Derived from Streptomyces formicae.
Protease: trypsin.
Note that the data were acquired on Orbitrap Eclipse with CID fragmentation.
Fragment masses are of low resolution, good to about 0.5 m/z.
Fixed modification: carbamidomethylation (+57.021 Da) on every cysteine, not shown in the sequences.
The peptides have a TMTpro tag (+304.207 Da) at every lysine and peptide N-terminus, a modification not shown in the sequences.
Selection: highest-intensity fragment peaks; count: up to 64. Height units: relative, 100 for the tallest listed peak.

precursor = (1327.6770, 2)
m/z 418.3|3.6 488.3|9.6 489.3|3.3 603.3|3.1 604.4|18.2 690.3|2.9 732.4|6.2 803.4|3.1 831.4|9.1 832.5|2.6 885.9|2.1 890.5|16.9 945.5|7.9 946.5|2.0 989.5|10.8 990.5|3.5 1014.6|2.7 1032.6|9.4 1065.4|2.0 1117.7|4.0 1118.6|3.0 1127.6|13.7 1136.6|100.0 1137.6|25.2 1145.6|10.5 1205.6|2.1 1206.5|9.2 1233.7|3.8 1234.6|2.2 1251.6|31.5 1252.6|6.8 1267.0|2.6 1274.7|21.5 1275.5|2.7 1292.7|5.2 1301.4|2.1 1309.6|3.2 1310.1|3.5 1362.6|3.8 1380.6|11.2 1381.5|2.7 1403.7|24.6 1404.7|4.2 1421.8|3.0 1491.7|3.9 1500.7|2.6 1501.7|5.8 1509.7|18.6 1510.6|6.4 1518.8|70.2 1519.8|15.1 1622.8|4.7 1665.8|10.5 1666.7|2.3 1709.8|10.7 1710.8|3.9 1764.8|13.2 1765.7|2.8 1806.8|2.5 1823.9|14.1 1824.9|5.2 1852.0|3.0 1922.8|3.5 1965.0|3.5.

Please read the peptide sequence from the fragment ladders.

At charge 2+, a precursor m/z of 1327.6770 gives a neutral mass of 2653.339 Da.

y series (read from the C-terminus; start 19.018, water plus a proton):
y? 488.3: +469.3 = an unresolved gap
y? 603.3: +115.0 = D
y? 690.3: +87.0 = S
y? 803.4: +113.1 = L/I
y? 890.5: +87.1 = S
y? 989.5: +99.0 = V
y? 1136.6: +147.1 = F
y? 1251.6: +115.0 = D
y? 1380.6: +129.0 = E
y? 1509.7: +129.1 = E
y? 1622.8: +113.1 = L/I
y? 1709.8: +87.0 = S
y? 1823.9: +114.1 = N
y? 1922.8: +98.9 = V
The last y ion falls 731.5 short of MH+, which corresponds to an unresolved gap

b ladder as read from the N-terminus, with a proton (1.007) as the base:
b1 418.3: +417.3 = L/I with the terminal +304.21
b2 489.3: +71.0 = A
b3 604.4: +115.1 = D
b4 732.4: +128.0 = Q
b5 831.4: +99.0 = V
b6 945.5: +114.1 = N
b7 1032.6: +87.1 = S
b8 1145.6: +113.0 = L/I
b9 1274.7: +129.1 = E
b10 1403.7: +129.0 = E
b11 1518.8: +115.1 = D
b12 1665.8: +147.0 = F
b13 1764.8: +99.0 = V
b14 1852.0: +87.2 = S
b15 1965.0: +113.0 = L/I

These singly charged ions give only part of the sequence: LADQVNSLEEDFVSLSD(469.3 Da). L is written for L/I.

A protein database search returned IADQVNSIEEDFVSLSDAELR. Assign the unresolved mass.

469.3 Da is AELR, whose residues add up to 469.265.
Total: 2653.341 Da calculated, 2653.339 Da from the precursor.

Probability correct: 99%
Annotated peaks:
- 418.3: b1
- 488.3: y4
- 489.3: b2
- 603.3: y5
- 604.4: b3
- 690.3: y6
- 732.4: b4
- 803.4: y7
- 831.4: b5
- 832.5: b5 13C
- 890.5: y8
- 945.5: b6
- 946.5: b6 13C
- 989.5: y9
- 990.5: y9 13C
- 1014.6: b7-H2O
- 1032.6: b7
- 1117.7: a8
- 1127.6: b8-H2O
- 1136.6: y10
- 1137.6: y10 13C
- 1145.6: b8
- 1233.7: y11-H2O
- 1251.6: y11
- 1252.6: y11 13C
- 1274.7: b9
- 1362.6: y12-H2O
- 1380.6: y12
- 1381.5: y12 13C
- 1403.7: b10
- 1404.7: b10 13C
- 1491.7: y13-H2O
- 1500.7: b11-H2O
- 1501.7: b11-NH3
- 1509.7: y13
- 1510.6: y13 13C
- 1518.8: b11
- 1519.8: b11 13C
- 1622.8: y14
- 1665.8: b12
- 1666.7: b12 13C
- 1709.8: y15
- 1710.8: y15 13C
- 1764.8: b13
- 1765.7: b13 13C
- 1806.8: y16-NH3
- 1823.9: y16
- 1824.9: y16 13C
- 1852.0: b14
- 1922.8: y17
- 1965.0: b15